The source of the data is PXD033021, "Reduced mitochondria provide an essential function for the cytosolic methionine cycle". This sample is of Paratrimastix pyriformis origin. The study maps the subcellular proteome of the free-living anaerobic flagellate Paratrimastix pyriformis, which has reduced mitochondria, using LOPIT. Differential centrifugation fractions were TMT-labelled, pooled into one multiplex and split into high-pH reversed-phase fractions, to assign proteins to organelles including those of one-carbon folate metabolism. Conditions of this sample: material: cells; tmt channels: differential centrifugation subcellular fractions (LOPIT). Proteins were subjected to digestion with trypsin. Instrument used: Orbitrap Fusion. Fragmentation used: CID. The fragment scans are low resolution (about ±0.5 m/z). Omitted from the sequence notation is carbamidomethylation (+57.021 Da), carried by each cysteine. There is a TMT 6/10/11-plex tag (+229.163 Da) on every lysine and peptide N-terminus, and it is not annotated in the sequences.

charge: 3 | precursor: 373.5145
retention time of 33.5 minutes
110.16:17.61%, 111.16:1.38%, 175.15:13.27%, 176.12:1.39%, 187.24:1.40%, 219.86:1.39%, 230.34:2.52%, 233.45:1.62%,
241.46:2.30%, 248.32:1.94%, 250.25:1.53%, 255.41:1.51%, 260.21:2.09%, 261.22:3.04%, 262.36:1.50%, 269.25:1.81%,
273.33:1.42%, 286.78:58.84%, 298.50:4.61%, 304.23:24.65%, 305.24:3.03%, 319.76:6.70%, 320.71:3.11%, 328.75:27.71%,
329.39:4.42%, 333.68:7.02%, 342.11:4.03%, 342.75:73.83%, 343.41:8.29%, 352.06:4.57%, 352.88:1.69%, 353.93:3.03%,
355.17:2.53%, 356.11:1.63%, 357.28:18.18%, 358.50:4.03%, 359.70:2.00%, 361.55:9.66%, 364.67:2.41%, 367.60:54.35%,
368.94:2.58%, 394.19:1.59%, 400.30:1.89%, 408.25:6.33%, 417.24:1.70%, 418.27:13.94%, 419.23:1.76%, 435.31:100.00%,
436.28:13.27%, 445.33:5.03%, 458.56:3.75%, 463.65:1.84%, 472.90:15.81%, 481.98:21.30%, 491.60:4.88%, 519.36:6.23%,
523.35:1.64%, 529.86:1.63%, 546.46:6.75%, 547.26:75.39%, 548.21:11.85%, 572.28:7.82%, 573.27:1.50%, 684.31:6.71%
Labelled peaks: 435.31: y(3) | 547.26: b(3) | 342.75: b(4) 2+ | 286.78: y(4) 2+ | 367.60: parent-H2O 3+ | 304.23: y(2) | 110.16: immonium H | 472.90: b(6) 2+ | 418.27: b(2) | 175.15: y(1) | 436.28: y(3) isotope | 548.21: b(3) isotope | 572.28: y(4) | 684.31: b(4) | 408.25: b(5) 2+ | 519.36: a(3) | 419.23: b(2) isotope | 573.27: y(4) isotope
Likeliest peptide: MGEHMER (prob. 99%)
Intensity explained: 72%
Bond coverage: 5 of 6
Observed mass: 1117.522 Da
Order not fixed by the main ion series: M1-G2